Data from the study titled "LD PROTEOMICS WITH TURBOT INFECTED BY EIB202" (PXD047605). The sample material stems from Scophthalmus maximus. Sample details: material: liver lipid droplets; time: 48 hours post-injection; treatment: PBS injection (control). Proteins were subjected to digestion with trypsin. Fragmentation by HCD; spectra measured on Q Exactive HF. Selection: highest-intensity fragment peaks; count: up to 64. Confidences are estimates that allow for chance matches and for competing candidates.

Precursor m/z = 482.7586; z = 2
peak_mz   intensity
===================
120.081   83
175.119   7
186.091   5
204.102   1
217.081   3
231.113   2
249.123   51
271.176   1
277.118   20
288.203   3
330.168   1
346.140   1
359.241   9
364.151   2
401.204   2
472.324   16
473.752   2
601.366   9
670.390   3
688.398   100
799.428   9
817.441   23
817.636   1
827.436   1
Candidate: FESELAIR
Assignment confidence: confident
Modified residues: none; Molecular formula: C43H69N11O14; Explained intensity: 97%; Cleavages seen: 7 of 7; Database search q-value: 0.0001; Neutral mass: 963.503 Da; Stretches of unproven order: none
Assigned peaks: immonium F (120.081) | y1 (175.119) | int ES (217.081) | a2 (249.123) | y2-NH3 (271.176) | b2 (277.118) | y2 (288.203) | int SEL (330.168) | b3-H2O (346.140) | y3 (359.241) | b3 (364.151) | int SELA (401.204) | y4 (472.324) | precursor-H2O(2+) (473.752) | y5 (601.366) | y6-H2O (670.390) | y6 (688.398) | y7-H2O (799.428) | y7 (817.441)